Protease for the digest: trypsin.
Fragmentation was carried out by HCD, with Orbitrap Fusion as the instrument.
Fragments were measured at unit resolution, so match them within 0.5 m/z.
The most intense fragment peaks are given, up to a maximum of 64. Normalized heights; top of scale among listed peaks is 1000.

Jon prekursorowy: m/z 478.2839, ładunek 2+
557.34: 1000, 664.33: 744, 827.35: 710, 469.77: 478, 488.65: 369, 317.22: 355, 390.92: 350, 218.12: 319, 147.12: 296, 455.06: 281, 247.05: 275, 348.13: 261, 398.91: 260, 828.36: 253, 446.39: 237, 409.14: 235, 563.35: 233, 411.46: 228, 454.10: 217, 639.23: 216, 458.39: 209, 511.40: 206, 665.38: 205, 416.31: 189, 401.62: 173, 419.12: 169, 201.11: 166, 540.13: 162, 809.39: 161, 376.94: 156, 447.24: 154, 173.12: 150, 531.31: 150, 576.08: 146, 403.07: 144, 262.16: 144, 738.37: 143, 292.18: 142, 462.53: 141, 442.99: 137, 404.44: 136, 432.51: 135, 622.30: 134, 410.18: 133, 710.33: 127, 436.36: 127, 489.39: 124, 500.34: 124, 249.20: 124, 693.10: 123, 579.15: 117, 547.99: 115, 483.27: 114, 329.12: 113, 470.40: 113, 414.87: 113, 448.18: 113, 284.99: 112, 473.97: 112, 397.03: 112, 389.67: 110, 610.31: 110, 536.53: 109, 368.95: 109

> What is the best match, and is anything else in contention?
KYTFVVAK
Confidence: very high, 99%

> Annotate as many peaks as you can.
{"147.12": "y1", "201.11": "y2-NH3", "218.12": "y2", "292.18": "b2", "317.22": "y3", "416.31": "y4", "563.35": "y5", "622.30": "b5-NH3", "664.33": "y6", "665.38": "y6 13C", "738.37": "b6", "809.39": "b7", "827.35": "y7", "828.36": "y7 13C"}

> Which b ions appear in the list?
b2, b6 and b7.

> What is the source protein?
Large ribosomal subunit protein uL23 (rplW, D6GQ70), residues 24 to 31.

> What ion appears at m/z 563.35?
m/z 563.35 is labelled y5, which refers to the last 5 residues (FVVAK), charge 1+.

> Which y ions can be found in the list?
y1, y2, y3, y4, y5, y6 and y7.